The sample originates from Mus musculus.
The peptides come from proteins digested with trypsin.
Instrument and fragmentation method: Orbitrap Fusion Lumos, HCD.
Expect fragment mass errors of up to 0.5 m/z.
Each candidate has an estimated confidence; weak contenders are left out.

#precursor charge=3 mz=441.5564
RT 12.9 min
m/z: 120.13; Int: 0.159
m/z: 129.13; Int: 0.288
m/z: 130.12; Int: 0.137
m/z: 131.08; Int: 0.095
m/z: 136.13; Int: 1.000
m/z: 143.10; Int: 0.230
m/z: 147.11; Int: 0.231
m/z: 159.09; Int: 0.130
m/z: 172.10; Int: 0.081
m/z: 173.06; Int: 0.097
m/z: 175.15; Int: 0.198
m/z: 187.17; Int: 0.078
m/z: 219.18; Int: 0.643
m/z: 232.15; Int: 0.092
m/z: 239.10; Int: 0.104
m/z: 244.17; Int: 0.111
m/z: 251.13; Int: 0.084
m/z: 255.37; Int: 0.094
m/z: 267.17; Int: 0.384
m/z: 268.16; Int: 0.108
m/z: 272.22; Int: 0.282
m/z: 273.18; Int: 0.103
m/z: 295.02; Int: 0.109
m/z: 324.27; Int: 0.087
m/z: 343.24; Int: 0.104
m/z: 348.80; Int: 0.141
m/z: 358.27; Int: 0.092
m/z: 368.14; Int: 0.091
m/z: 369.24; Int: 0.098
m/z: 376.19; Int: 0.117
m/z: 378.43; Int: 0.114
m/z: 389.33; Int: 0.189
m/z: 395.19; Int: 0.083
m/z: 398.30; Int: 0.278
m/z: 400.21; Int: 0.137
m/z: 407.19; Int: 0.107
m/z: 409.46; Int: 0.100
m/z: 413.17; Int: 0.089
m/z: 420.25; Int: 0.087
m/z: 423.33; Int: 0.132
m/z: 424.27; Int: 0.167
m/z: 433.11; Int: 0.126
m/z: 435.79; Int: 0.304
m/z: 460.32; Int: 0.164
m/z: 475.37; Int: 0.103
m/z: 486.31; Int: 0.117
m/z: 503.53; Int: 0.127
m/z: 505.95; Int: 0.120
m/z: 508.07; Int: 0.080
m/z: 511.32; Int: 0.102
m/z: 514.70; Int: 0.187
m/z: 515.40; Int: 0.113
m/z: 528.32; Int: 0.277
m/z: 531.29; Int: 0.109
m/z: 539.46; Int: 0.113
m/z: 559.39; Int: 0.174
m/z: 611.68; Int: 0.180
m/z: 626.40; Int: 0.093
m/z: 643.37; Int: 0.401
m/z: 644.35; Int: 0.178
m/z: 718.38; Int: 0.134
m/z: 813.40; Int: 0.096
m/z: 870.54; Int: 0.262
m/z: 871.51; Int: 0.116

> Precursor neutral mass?
1321.647 Da, obtained as 3 × (m/z − 1.00728).

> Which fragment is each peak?
y1	175.15
y2	272.22
y3	400.21
y4	528.32
y5	643.37
y7	813.40
y7++	407.19
y8	870.54
y9++	486.31
y10++	514.70
y4-NH3	511.32
a2	267.17
b8++ or y7-H2O++	398.30
imm Y	136.13
y5 M+1	644.35
y8 M+1	871.51

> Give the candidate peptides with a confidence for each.
YMGTGGIDQKPR - near certain